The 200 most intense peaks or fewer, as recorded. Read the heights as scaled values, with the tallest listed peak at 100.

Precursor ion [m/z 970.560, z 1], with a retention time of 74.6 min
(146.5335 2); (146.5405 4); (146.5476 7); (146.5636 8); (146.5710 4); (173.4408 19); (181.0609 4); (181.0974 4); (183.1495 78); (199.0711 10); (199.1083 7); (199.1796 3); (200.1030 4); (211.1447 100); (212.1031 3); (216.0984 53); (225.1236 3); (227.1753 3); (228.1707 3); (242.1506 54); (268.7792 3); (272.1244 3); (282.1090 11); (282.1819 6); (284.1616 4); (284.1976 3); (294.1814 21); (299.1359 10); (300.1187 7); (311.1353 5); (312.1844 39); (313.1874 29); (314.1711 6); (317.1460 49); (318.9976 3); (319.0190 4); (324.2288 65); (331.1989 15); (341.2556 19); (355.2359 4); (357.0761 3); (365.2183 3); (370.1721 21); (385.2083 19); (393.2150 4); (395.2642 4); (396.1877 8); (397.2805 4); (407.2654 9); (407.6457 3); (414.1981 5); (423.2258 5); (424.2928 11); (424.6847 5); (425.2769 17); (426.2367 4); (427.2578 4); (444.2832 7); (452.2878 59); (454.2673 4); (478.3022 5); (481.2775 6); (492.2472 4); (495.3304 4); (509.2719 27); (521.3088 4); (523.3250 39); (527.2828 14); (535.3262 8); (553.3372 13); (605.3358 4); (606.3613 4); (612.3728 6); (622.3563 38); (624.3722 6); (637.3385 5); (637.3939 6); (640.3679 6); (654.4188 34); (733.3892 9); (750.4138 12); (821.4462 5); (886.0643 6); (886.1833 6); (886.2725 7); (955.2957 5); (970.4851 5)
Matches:
1. SQTPILQAL, 99%
PTMs: none | Formula: C43H75N11O14 | Calculated monoisotopic mass: 969.5495 Da | Matched intensity: 43% | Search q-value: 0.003 | Species: Homo sapiens
Labelled peaks:
m/z 216.10: b2
m/z 313.19: y3-18
m/z 317.15: b3
m/z 324.23: int(PIL)
m/z 331.20: y3
m/z 355.24: int(ILQ)
m/z 396.19: b4-18
m/z 414.20: b4
m/z 425.28: int(TPIL)
m/z 427.26: y4-17
m/z 444.28: y4
m/z 452.29: int(PILQ)
m/z 509.27: b5-18
m/z 523.33: int(PILQA)
m/z 527.28: b5
m/z 612.37: a6
m/z 622.36: b6-18
m/z 637.39: y6-17
m/z 640.37: b6
m/z 654.42: y6
m/z 750.41: b7-18
m/z 821.45: b8-18

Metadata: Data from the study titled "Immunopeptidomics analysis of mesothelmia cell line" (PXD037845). The origin of the sample is Homo sapiens. There was no protease digestion in this experiment. Acquired on Orbitrap Fusion.